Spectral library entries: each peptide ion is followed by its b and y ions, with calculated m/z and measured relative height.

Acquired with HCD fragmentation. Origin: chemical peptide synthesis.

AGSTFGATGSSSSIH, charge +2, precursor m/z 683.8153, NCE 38
129.066: 16 "b2+"
156.077: 100 "y1+"
216.098: 10 "b3+"
269.161: 22 "y2+"
317.146: 5 "b4+"
356.193: 14 "y3+"
443.225: 12 "y4+"
452.212: 1 "y10++"
464.214: 1 "b5+"
521.235: 2 "b6+"
530.257: 9 "y5+"
617.289: 7 "y6+"
648.297: 1 "y14++"
674.310: 16 "y7+"
775.358: 16 "y8+"
846.395: 6 "y9+"
903.417: 22 "y10+"
1050.485: 7 "y11+"
1151.533: 1 "y12+"

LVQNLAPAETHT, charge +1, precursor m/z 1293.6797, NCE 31
257.124: 13 "y2+"
358.172: 6 "y3+"
455.261: 7 "b4+"
487.215: 5 "y4+"
568.345: 9 "b5+"
639.382: 9 "b6+"
655.305: 100 "y6+"
726.342: 24 "y7+"
839.426: 6 "y8+"
936.515: 4 "b9+"
953.469: 5 "y9+"

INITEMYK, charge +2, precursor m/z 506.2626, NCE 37
147.113: 38 "y1+"
228.134: 100 "b2+"
310.176: 86 "y2+"
341.218: 4 "b3+"
441.217: 62 "y3+"
570.259: 35 "y4+"
671.307: 70 "y5+"
784.391: 42 "y6+"
898.434: 41 "y7+"

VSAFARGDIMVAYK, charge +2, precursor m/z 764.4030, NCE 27
147.113: 74 "y1+"
310.176: 57 "y2+"
381.213: 47 "y3+"
480.282: 15 "y4+"
524.766: 27 "b10++"
609.819: 14 "b12++"
804.400: 15 "b8+"
917.484: 28 "b9+"
1048.524: 52 "b10+"
1147.593: 47 "b11+"
1218.630: 100 "b12+"
1381.693: 64 "b13+"

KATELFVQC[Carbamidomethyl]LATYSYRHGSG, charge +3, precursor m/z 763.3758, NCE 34
163.071: 2 "y2+"
200.139: 4 "b2+"
272.160: 4 "b5++"
357.152: 10 "y4+"
395.229: 2 "b7++"
430.230: 4 "b4+"
463.709: 5 "y8++"
513.253: 7 "y5+"
514.233: 3 "y9++"
539.273: 9 "b9++"
543.314: 9 "b5+"
631.334: 3 "b11++"
676.316: 9 "y6+"
690.382: 25 "b6+"
763.390: 100 "b13++"
789.451: 20 "b7+"
917.509: 11 "b8+"
926.411: 23 "y8+"
1027.459: 29 "y9+"
1077.540: 7 "b9+"
1080.513: 4 "y19++"
1098.496: 30 "y10+"
1211.580: 6 "y11+"
1371.611: 3 "y12+"

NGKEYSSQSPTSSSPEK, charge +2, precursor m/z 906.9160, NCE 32
147.113: 17 "y1+"
276.155: 6 "y2+"
300.167: 39 "b3+"
373.208: 98 "y3+"
429.209: 100 "b4+"
460.240: 40 "y4+"
547.272: 28 "y5+"
592.273: 52 "b5+"
634.304: 26 "y6+"
679.305: 28 "b6+"
735.352: 5 "y7+"
766.337: 8 "b7+"
821.384: 40 "y15++"
832.405: 99 "y8+"
849.894: 19 "y16++"
894.395: 18 "b8+"
919.437: 70 "y9+"
981.427: 37 "b9+"
1047.495: 22 "y10+"
1134.527: 62 "y11+"
1179.528: 5 "b11+"
1221.559: 92 "y12+"
1384.623: 67 "y13+"
1440.624: 6 "b14+"
1513.665: 37 "y14+"

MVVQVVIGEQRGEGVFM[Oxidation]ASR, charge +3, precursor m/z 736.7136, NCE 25
231.116: 48 "b2+"
314.150: 2 "y5++"
330.185: 15 "b3+"
458.243: 16 "b4+"
557.312: 23 "b5+"
627.306: 9 "y11++"
656.380: 7 "b6+"
691.828: 9 "y12++"
720.338: 69 "y13++"
769.464: 3 "b7+"
776.880: 56 "y14++"
783.382: 3 "y7+"
826.415: 100 "y15++"
875.949: 72 "y16++"
912.424: 2 "y8+"
939.978: 67 "y17++"
969.446: 2 "y9+"
989.512: 63 "y18++"
1039.047: 5 "y19++"

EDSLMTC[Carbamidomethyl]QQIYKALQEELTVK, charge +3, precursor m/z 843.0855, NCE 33
147.113: 65 "y1+"
245.077: 71 "b2+"
246.181: 34 "y2+"
332.109: 79 "b3+"
347.229: 53 "y3+"
460.313: 33 "y4+"
579.840: 20 "y10++"
589.356: 35 "y5+"
718.398: 54 "y6+"
846.457: 43 "y7+"
925.988: 51 "y15++"
959.541: 45 "y8+"
976.512: 100 "y16++"
1030.578: 75 "y9+"
1042.032: 77 "y17++"
1098.574: 32 "y18++"
1158.673: 59 "y10+"
1321.736: 70 "y11+"
1434.820: 32 "y12+"

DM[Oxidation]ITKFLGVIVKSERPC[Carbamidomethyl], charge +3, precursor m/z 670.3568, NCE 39
179.048: 22 "y1+"
263.070: 53 "b2+"
276.101: 25 "y2+"
376.154: 12 "b3+"
388.690: 19 "y6++"
432.202: 12 "y3+"
438.224: 6 "y7++"
461.739: 1 "b8++"
477.201: 11 "b4+"
494.766: 4 "y8++"
511.273: 1 "b9++"
561.245: 12 "y4+"
572.811: 5 "y10++"
605.296: 2 "b5+"
629.353: 7 "y11++"
648.277: 100 "y5+"
702.887: 10 "y12++"
752.365: 5 "b6+"
766.935: 6 "y13++"
776.372: 87 "y6+"
817.458: 7 "y14++"
865.449: 2 "b7+"
874.000: 2 "y15++"
875.440: 64 "y7+"
922.470: 11 "b8+"
988.524: 27 "y8+"
1021.539: 7 "b9+"
1087.593: 5 "y9+"
1134.623: 1 "b10+"
1144.614: 20 "y10+"
1257.698: 8 "y11+"
1404.767: 5 "y12+"

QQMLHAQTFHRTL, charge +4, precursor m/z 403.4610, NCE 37
132.102: 3 "y1+"
233.150: 3 "y2+"
263.658: 24 "y4++"
337.193: 3 "y5++"
355.176: 7 "b6++"
370.865: 9 "y9+++"
389.251: 55 "y3+"
487.264: 3 "y8++"
526.310: 100 "y4+"
555.794: 12 "y9++"
673.378: 38 "y5+"
709.345: 3 "b6+"
774.426: 41 "y6+"
902.484: 18 "y7+"
973.521: 29 "y8+"

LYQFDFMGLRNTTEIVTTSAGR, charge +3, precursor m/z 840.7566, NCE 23
175.119: 20 "y1+"
277.155: 22 "b2+"
346.190: 12 "y7++"
405.213: 20 "b3+"
491.257: 13 "y5+"
592.305: 49 "y6+"
691.373: 44 "y7+"
703.373: 24 "y13++"
743.861: 13 "b12++"
788.426: 39 "y15++"
804.457: 22 "y8+"
853.946: 28 "y16++"
858.906: 27 "b14++"
915.448: 27 "b15++"
927.481: 37 "y17++"
964.982: 13 "b16++"
984.994: 53 "y18++"
1034.548: 11 "y10+"
1058.528: 100 "y19++"
1122.557: 68 "y20++"

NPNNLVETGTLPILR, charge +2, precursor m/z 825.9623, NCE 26
175.119: 9 "y1+"
212.103: 16 "b2+"
288.203: 5 "y2+"
326.146: 11 "b3+"
440.189: 19 "b4+"
498.340: 49 "y4+"
553.273: 38 "b5+"
611.424: 13 "y5+"
652.341: 21 "b6+"
712.472: 9 "y6+"
768.941: 39 "y14++"
769.493: 48 "y7+"
781.384: 10 "b7+"
870.541: 51 "y8+"
882.432: 4 "b8+"
999.583: 100 "y9+"
1098.652: 96 "y10+"
1153.585: 5 "b11+"
1211.736: 25 "y11+"
1325.779: 35 "y12+"
1439.822: 8 "y13+"

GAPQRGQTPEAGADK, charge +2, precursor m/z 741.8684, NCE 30
129.066: 3 "b2+"
147.113: 24 "y1+"
226.119: 8 "b3+"
262.140: 34 "y2+"
333.177: 12 "y3+"
354.177: 2 "b4+"
390.198: 32 "y4+"
398.707: 1 "b8++"
447.233: 1 "b9++"
461.235: 43 "y5+"
510.278: 9 "b5+"
511.754: 4 "b10++"
547.273: 6 "b11++"
565.283: 1 "y11++"
567.300: 4 "b6+"
575.784: 7 "b12++"
590.278: 3 "y6+"
611.302: 5 "b13++"
668.816: 16 "b14++"
677.839: 100 "y13++"
687.331: 49 "y7+"
695.358: 17 "b7+"
713.358: 4 "y14++"
788.378: 12 "y8+"
796.406: 47 "b8+"
893.459: 2 "b9+"
916.437: 1 "y9+"
973.458: 8 "y10+"
1022.501: 39 "b10+"
1093.538: 21 "b11+"
1129.560: 2 "y11+"
1150.560: 11 "b12+"
1221.597: 22 "b13+"
1257.618: 1 "y12+"
1336.624: 24 "b14+"
1354.671: 7 "y13+"